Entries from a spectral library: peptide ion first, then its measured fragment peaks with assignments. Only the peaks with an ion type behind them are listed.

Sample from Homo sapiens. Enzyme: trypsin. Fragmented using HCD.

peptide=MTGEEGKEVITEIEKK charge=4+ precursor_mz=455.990
102.056 (22) immonium E
104.054 (63) immonium M
129.103 (100) y1-H2O
147.113 (12) y1
205.102 (19) a2
233.097 (7) b2
275.208 (20) y2
374.217 (13) y6++
386.240 (10) y3-H2O
404.251 (9) y3
517.336 (21) y4
530.287 (7) y14+++
563.969 (10) y15+++
628.363 (9) y5-H2O
637.372 (9) y11++
646.380 (27) y5
692.888 (8) y12-H2O++
747.427 (61) y6
757.407 (7) y13-H2O++
794.928 (14) y14++
860.509 (10) y7
Probability: 0.99

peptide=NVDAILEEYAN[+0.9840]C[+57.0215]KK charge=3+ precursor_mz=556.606
129.103 (14) y1-H2O
130.087 (5) y1-NH3
136.077 (14) immonium Y
147.114 (7) y1
157.135 (7) internal-AI-CO
159.077 (9) internal-DA-CO
185.130 (5) internal-AI
186.125 (100) a2
187.073 (17) internal-DA
197.093 (5) b2-NH3
199.182 (8) internal-IL-CO
214.120 (13) b2
215.104 (3) internal-VD
215.140 (11) internal-LE-CO
227.177 (5) internal-IL
241.084 (3) internal-EE-H2O
243.135 (15) internal-LE
259.094 (4) internal-EE
275.210 (5) y2
276.067 (4) internal-N[+0.9840]C[+57.0215]
286.143 (6) internal-VDA
300.157 (36) internal-DAI
329.149 (4) b3
347.106 (4) internal-AN[+0.9840]C[+57.0215]
372.178 (7) internal-LEE
400.185 (3) b4
413.243 (3) internal-DAIL
533.241 (5) y4-NH3
550.268 (16) y4
578.275 (4) y9++
604.282 (3) y5-NH3
621.307 (19) y5
767.339 (3) y6-NH3
784.371 (28) y6
895.398 (7) y7-H2O
896.386 (6) y7-NH3
913.413 (24) y7
1024.447 (10) y8-H2O
1042.457 (29) y8
1137.525 (3) y9-H2O
1138.527 (4) y9-H2O M+1
1155.541 (27) y9
Probability: 0.99